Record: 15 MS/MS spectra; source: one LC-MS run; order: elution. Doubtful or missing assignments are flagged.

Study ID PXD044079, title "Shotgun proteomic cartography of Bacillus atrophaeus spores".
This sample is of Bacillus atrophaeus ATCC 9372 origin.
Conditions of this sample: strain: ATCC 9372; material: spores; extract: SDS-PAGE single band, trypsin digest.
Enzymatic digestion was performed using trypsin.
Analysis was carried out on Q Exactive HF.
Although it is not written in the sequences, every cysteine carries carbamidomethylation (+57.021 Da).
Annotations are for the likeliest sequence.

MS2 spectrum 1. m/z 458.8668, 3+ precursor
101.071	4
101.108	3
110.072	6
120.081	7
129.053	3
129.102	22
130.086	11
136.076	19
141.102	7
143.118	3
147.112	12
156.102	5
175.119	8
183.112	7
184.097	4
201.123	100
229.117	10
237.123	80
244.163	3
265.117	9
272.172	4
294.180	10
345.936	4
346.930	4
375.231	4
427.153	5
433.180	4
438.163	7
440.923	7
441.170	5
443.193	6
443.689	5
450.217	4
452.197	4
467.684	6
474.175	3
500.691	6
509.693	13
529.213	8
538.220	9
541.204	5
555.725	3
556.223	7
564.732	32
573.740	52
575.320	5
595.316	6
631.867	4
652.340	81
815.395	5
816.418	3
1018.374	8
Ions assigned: 147.112 y1 +K; 294.180 y2 +F; 452.197 y7^2; 538.220 y9^2 +GD; 573.740 y10^2 +A; 229.117 b2 +DI; 441.170 b8^2; 541.204 b10^2 +AE; 129.102 y1-18; 130.086 y1-17; 443.193 y7-18^2; 529.213 y9-18^2; 564.732 y10-18^2; 467.684 b9-18^2; 201.123 a2; 101.108 imm. K; 120.081 imm. F
Peptide candidates:
1) DIAGDENKAEFK with a calcium ion in place of two protons (+37.947 Da); the site is not settled - 90%

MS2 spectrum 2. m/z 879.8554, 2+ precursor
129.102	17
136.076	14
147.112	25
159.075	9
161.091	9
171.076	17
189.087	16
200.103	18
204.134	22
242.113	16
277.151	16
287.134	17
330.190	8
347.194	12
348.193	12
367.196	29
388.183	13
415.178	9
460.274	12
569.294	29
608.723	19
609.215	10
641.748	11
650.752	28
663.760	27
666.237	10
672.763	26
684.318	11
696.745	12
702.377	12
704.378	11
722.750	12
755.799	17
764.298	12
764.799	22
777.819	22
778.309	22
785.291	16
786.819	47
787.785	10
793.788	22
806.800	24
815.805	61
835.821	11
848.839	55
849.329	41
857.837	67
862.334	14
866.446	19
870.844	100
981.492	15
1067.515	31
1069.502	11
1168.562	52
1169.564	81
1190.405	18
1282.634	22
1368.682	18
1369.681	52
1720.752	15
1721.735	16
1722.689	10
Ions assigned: 147.112 y1 +K; 204.134 y2 +G; 367.196 y3 +Y; 569.294 y5 +TT; 684.318 y6 +D; 672.763 y12^2; 786.819 y14^2 +ID; 415.178 b4; 1190.405 b11; 129.102 y1-18; 663.760 y12-18^2; 777.819 y14-18^2; 778.309 y14-17^2; 835.821 y15-17^2; 159.075 a2; 870.844 prec-18^2; 136.076 imm. Y
Peptide candidates:
1) ADIDYATSEADTTYGK + a calcium ion in place of two protons (+37.947 Da) (site open) - 40%

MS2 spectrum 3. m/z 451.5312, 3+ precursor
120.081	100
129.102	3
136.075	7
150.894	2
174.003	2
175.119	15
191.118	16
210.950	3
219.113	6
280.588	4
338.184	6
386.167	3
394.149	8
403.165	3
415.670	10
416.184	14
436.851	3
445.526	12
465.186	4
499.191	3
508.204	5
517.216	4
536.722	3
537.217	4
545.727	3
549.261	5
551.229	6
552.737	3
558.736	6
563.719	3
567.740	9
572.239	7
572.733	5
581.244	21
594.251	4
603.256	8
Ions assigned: 175.119 y1 +R; 338.184 y2 +Y; 517.216 y8^2; 567.740 y9^2 +T; 603.256 y10^2 +A; 219.113 b2 +FA; 549.261 y4-17; 465.186 y7-17^2; 508.204 y8-18^2; 558.736 y9-18^2; 594.251 y10-18^2; 191.118 a2; 445.526 prec-18^3; 120.081 imm. F; 136.075 imm. Y
Peptide candidates:
1) FATSDLNDLYR, carrying a calcium ion in place of two protons (+37.947 Da) at an undetermined site - 90%

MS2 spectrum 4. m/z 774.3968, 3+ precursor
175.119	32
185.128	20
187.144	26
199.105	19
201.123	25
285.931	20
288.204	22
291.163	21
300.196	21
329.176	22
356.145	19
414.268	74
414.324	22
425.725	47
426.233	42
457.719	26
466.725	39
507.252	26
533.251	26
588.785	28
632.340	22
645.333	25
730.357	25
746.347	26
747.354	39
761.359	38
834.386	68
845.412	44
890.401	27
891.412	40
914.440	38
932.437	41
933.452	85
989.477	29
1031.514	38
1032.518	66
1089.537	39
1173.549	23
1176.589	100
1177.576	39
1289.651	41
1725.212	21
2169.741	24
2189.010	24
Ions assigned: 632.340 y5; 747.354 y6 +D; 834.386 y7 +S; 933.452 y8 +V; 1032.518 y9 +V; 1089.537 y10 +G; 1176.589 y11 +S; 588.785 y11^2; 1289.651 y12 +L; 645.333 y12^2; 746.347 b6; 845.412 b7 +V; 932.437 b8 +S; 466.725 b8^2; 1031.514 b9 +V; 914.440 b8-18; 457.719 b8-18^2; 507.252 b9-18^2; 201.123 internal-LS
Peptide candidates:
1) RIEEM[Oxidation]AVSVLSGVVSDEAERK isolated at M+1 - 99%
Calculated monoisotopic mass: 2319.1740 Da | Share of listed intensity explained: 53% | Bond coverage: 11 of 20

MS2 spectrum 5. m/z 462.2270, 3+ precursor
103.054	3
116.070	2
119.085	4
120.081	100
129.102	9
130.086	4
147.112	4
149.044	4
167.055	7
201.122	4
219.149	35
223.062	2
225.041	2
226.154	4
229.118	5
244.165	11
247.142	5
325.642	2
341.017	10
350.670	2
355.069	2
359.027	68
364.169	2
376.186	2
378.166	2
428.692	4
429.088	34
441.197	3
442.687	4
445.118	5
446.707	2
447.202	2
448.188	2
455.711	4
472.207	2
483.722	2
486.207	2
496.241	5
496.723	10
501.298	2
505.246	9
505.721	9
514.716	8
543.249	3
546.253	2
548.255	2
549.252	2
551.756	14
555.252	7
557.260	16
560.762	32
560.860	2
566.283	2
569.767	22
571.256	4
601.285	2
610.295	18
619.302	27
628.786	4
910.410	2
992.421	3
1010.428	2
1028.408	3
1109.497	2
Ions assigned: 147.112 y1 +K; 244.165 y2 +P; 501.298 y5 +SGL; 910.410 y8 +LEE[Cation:Ca]; 455.711 y8^2; 505.246 y9^2 +V; 569.767 y10^2 +E; 619.302 y11^2 +V; 247.142 b2 +FV; 376.186 b3 +E; 129.102 y1-18; 130.086 y1-17; 226.154 y2-18; 325.642 y6-18^2; 446.707 y8-18^2; 447.202 y8-17^2; 496.241 y9-18^2; 560.762 y10-18^2; 610.295 y11-18^2; 219.149 a2; 201.122 internal-VE-28; 229.118 internal-VE; 120.081 imm. F
Peptide candidates:
1) FVEVLEESGLPK with a calcium ion in place of two protons (+37.947 Da) (unlocalised) - 90%

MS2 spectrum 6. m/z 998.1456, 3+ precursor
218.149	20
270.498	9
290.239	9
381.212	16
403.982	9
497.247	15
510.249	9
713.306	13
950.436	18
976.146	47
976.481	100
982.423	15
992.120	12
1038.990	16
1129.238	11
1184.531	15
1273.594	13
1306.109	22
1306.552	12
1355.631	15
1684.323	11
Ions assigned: 218.149 y2 +AK; 381.212 y3 +Y; 510.249 y4 +E; 497.247 b4; 1038.990 b17^2; 1184.531 b20^2 +YAG; 1355.631 y12-17; 976.146 prec-64^3; 976.481 prec-64^3 13C
Peptide candidates:
1) RPQDTDM[Oxidation]VIFRENTEDIYAGIEYAK isolated at M+2 - 90%
Calculated monoisotopic mass: 2989.4128 Da | Share of listed intensity explained: 62% | Bond coverage: 6 of 24

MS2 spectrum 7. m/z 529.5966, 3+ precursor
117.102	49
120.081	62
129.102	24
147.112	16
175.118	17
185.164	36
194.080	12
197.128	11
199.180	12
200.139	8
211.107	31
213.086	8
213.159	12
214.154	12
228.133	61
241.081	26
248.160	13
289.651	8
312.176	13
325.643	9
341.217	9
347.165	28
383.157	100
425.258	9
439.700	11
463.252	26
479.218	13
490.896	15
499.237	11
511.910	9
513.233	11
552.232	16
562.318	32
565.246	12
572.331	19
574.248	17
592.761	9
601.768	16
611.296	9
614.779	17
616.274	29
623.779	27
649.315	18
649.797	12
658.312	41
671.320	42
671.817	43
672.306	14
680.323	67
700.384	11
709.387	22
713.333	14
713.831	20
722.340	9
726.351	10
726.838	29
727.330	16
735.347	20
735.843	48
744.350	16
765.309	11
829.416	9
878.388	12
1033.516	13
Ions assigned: 147.112 y1 +K; 248.160 y2 +T; 463.252 y4 +TN; 562.318 y5 +V; 709.387 y6 +F; 574.248 y10^2; 623.779 y11^2 +V; 680.323 y12^2 +L; 744.350 y13^2 +Q; 228.133 b2 +VQ; 341.217 b3 +L; 765.309 b7; 878.388 b8 +L; 129.102 y1-18; 479.218 y8-18^2; 565.246 y10-18^2; 614.779 y11-18^2; 671.320 y12-18^2; 671.817 y12-17^2; 735.347 y13-18^2; 735.843 y13-17^2; 211.107 b2-17; 200.139 a2; 185.164 internal-LV-28; 213.159 internal-LV; 120.081 imm. F
Peptide candidates:
1) VQLVGDDLFVTNTK and a calcium ion in place of two protons (+37.947 Da), position not fixed by the fragments - 90%

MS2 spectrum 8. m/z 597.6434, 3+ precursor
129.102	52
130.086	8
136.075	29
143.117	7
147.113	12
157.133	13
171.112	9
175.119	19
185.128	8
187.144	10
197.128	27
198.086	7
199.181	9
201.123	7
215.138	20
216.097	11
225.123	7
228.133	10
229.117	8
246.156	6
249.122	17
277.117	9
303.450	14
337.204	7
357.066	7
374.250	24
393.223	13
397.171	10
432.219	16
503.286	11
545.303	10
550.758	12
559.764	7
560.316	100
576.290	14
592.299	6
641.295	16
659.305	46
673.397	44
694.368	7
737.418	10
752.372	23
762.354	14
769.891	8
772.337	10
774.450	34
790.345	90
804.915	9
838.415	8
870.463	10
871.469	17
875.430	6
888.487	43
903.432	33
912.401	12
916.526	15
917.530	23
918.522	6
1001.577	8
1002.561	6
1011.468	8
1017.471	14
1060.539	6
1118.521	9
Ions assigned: 147.113 y1 +K; 374.250 y3 +AR; 560.316 y5 +GE; 673.397 y6 +L; 337.204 y6^2; 774.450 y7 +T; 888.487 y8 +N; 1001.577 y9 +L; 659.305 b6; 790.345 b7 +M; 903.432 b8 +L; 1017.471 b9 +N; 1118.521 b10 +T; 129.102 y1-18; 130.086 y1-17; 871.469 y8-17; 641.295 b6-18; 772.337 b7-18; 762.354 a7; 875.430 a8; 143.117 internal-LG-28; 171.112 internal-LG; 187.144 internal-TL-28; 197.128 internal-E[Dehydrated]I-28; 198.086 internal-NT-18; 201.123 internal-LS; 215.138 internal-TL; 216.097 internal-NT; 225.123 internal-E[Dehydrated]I; 228.133 internal-LN
Peptide candidates:
1) M[Oxidation]E[Dehydrated]ILSSMLNTLGEARK - 30%
2) M[Oxidation]EILS[Dehydrated]SMLNTLGEARK - 25%
3) M[Oxidation]EILSS[Dehydrated]MLNTLGEARK - 25%

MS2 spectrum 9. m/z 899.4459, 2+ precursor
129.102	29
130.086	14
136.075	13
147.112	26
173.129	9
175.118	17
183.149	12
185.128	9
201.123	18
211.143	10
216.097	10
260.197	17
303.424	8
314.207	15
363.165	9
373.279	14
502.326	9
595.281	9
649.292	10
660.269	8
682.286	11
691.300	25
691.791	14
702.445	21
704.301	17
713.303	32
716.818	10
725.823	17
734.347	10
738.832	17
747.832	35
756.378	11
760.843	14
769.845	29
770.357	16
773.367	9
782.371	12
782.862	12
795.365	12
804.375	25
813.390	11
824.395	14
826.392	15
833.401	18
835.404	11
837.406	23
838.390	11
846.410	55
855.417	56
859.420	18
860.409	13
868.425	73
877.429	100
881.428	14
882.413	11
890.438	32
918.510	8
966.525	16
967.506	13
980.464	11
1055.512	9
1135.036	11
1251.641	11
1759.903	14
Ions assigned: 147.112 y1 +K; 260.197 y2 +I; 373.279 y3 +L; 502.326 y4 +E; 702.445 y6 +SI; 855.417 y7 +D[Cation:Ca]; 1055.512 y9 +SL; 1251.641 y11 +PV; 129.102 y1-18; 130.086 y1-17; 837.406 y7-18; 838.390 y7-17; 890.438 prec-18^2
Peptide candidates:
1) ETTNTPVSLDSIELIK + a calcium ion in place of two protons (+37.947 Da) (site open) - 90%

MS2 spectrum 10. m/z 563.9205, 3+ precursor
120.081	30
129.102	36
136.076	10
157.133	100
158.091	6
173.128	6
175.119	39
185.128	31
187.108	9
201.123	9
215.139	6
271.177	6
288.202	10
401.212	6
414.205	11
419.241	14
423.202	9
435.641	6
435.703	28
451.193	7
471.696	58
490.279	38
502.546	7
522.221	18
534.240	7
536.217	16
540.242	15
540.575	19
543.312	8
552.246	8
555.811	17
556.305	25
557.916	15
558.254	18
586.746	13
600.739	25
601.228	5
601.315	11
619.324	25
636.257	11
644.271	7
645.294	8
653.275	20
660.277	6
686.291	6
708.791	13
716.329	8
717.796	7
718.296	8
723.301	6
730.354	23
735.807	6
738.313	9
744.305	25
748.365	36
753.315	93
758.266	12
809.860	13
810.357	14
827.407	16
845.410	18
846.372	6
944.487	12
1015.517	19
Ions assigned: 175.119 y1 +R; 288.202 y2 +I; 419.241 y3 +M; 490.279 y4 +A; 619.324 y5 +E; 748.365 y6 +E; 653.275 y11^2; 717.796 y12^2 +E; 753.315 y13^2 +A; 502.546 y13^3; 809.860 y14^2 +L; 540.242 y14^3; 185.128 b2 +AL; 158.091 y1-17; 271.177 y2-17; 601.315 y5-18; 730.354 y6-18; 644.271 y11-18^2; 708.791 y12-18^2; 744.305 y13-18^2; 157.133 a2; 557.916 prec-18^3; 173.128 internal-SI-28; 201.123 internal-SI; 120.081 imm. F; 540.575 y14^3 13C; 558.254 prec-18^3 13C; 718.296 y12^2 13C; 810.357 y14^2 13C
Peptide candidates:
1) ALAESIFGDEEAMIR with a calcium ion in place of two protons (+37.947 Da) (unlocalised) - 90%

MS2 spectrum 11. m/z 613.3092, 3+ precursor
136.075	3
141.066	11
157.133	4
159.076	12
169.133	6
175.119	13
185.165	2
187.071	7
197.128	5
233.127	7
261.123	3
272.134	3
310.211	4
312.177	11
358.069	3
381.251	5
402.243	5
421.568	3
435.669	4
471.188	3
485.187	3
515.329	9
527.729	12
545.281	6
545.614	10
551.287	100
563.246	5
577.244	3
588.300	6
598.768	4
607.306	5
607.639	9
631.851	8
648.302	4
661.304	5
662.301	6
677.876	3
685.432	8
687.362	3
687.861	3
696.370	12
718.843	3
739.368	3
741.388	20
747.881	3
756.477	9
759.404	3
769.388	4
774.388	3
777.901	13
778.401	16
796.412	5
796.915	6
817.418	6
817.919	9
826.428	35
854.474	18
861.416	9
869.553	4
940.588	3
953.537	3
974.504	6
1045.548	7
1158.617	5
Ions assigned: 175.119 y1 +R; 402.243 y3 +LN; 515.329 y4 +I; 685.432 y6 +AV; 756.477 y7 +A; 869.553 y8 +I; 940.588 y9 +A; 696.370 y13^2; 777.901 y14^2 +Y; 826.428 y15^2 +P; 551.287 y15^3; 187.071 b2 +GE; 272.134 y2-17; 687.362 y13-18^2; 687.861 y13-17^2; 769.388 y14-17^2; 817.418 y15-18^2; 817.919 y15-17^2; 159.076 a2; 607.306 prec-18^3; 607.639 prec-17^3; 136.075 imm. Y; 778.401 y14^2 13C
Peptide candidates:
1) GEPYEGQVAIAAVILNR plus a calcium ion in place of two protons (+37.947 Da), site not determined - 90%

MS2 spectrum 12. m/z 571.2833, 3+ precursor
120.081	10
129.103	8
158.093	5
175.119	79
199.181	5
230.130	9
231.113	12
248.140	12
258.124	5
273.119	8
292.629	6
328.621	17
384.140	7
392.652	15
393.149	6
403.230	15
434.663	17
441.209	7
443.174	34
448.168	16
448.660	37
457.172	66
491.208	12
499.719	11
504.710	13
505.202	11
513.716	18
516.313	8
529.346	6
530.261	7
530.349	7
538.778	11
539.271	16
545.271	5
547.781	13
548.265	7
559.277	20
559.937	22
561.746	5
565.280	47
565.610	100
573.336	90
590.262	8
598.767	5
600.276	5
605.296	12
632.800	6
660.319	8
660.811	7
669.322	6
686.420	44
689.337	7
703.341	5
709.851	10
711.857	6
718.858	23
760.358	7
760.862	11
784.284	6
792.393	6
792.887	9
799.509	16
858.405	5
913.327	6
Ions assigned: 175.119 y1 +R; 403.230 y3 +LD; 516.313 y4 +I; 573.336 y5 +G; 686.420 y6 +L; 799.509 y7 +L; 605.296 y10^2 +D[Cation:Ca]QE; 669.322 y11^2 +Q; 718.858 y12^2 +V; 792.393 y13^2 +F; 158.093 y1-17; 273.119 y2-17; 660.319 y11-18^2; 660.811 y11-17^2; 709.851 y12-18^2; 258.124 b2-18; 248.140 a2; 565.280 prec-18^3; 565.610 prec-17^3; 120.081 imm. F; 792.887 y13^2 13C
Peptide candidates:
1) QFVQDQELLGILDR with a calcium ion in place of two protons (+37.947 Da); the site is not settled - 90%

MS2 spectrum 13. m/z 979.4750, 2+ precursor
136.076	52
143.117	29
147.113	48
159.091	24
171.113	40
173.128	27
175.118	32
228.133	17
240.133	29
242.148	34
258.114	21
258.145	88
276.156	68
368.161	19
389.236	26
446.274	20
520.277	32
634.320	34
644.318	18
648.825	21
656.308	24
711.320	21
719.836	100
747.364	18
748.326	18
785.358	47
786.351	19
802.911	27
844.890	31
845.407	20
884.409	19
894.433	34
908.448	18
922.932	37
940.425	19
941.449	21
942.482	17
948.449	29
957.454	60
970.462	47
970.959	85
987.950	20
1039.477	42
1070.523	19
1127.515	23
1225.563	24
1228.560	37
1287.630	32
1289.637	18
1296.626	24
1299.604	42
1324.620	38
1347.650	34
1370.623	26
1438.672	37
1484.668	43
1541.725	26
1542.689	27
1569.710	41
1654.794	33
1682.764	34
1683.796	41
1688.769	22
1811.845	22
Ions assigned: 147.113 y1 +K; 276.156 y2 +E; 389.236 y3 +I; 520.277 y4 +M; 634.320 y5 +N; 1127.515 y9; 1228.560 y10 +T; 1299.604 y11 +A; 1370.623 y12 +A; 1484.668 y13 +N; 1688.769 y15 +GF; 844.890 y15^2; 894.433 y16^2 +V; 922.932 y17^2 +G; 171.113 b2 +IG; 1039.477 b11; 1225.563 b12 +W; 1324.620 b13 +V; 1438.672 b14 +N; 1569.710 b15 +M; 1682.764 b16 +I; 1811.845 b17 +E; 258.145 y2-18; 143.117 a2; 1296.626 a13; 1541.725 a15; 1654.794 a16; 970.462 prec-18^2; 970.959 prec-17^2; 159.091 imm. W
Peptide candidates:
1) IGVGFNAATGEWVNMIEK, carrying a sodium ion in place of a proton (+21.982 Da) at an undetermined site - 90%

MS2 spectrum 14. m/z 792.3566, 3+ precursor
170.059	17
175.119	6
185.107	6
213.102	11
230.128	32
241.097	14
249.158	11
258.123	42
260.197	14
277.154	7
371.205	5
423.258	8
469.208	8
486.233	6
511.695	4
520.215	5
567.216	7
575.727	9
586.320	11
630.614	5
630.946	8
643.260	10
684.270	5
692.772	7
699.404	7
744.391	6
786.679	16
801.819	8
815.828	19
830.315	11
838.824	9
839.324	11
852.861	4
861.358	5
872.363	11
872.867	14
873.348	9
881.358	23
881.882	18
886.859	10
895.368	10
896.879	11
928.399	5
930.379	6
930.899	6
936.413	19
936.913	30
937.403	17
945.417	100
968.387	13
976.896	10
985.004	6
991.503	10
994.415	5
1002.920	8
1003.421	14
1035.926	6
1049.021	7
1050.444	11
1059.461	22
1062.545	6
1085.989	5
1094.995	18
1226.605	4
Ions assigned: 260.197 y2 +IK; 423.258 y3 +Y; 586.320 y4 +Y; 699.404 y5 +L; 991.503 y7 +YE; 1062.545 y8 +A; 861.358 y13^2; 896.879 y14^2 +A; 945.417 y15^2 +P; 1002.920 y16^2 +D; 1059.461 y17^2 +L; 1094.995 y18^2 +A; 258.123 b2 +WA; 371.205 b3 +L; 486.233 b4 +D; 852.861 y13-17^2; 936.413 y15-18^2; 936.913 y15-17^2; 994.415 y16-17^2; 1050.444 y17-18^2; 1085.989 y18-18^2; 230.128 a2; 786.679 prec-17^3; 249.158 internal-LY-28; 277.154 internal-LY; 1003.421 y16^2 13C
Peptide candidates:
1) WALDPANESQYAYELYYIK plus a calcium ion in place of two protons (+37.947 Da), site not determined - 90%

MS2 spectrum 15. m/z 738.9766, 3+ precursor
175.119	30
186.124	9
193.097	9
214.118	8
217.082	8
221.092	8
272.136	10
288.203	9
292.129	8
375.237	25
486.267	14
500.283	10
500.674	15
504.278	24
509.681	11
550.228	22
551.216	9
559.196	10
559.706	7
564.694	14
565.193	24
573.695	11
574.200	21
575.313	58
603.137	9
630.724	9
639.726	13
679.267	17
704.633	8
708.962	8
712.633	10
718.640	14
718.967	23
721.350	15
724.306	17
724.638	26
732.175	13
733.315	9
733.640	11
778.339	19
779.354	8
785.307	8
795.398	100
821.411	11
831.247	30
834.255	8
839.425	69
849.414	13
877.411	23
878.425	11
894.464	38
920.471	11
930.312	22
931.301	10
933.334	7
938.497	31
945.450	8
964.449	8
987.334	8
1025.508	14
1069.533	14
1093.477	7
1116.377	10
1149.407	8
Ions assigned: 175.119 y1 +R; 288.203 y2 +L; 375.237 y3 +S; 504.278 y4 +E; 575.313 y5 +A; 839.425 y7 +TY; 938.497 y8 +V; 1069.533 y9 +M; 272.136 b2 +DR; 550.228 b4 +YD; 732.175 b5 +E[Cation:Fe]; 831.247 b6 +V; 930.312 b7 +V; 573.695 b9^2 +SE; 486.267 y4-18; 721.350 y6-17; 821.411 y7-18; 920.471 y8-18; 564.694 b9-18^2; 565.193 b9-17^2; 733.315 prec-17^3; 217.082 internal-SE
Peptide candidates:
1) DRYDEVVSEMVTYAESLR, carrying an iron(III) ion in place of three protons (+52.911 Da) at an undetermined site - 90%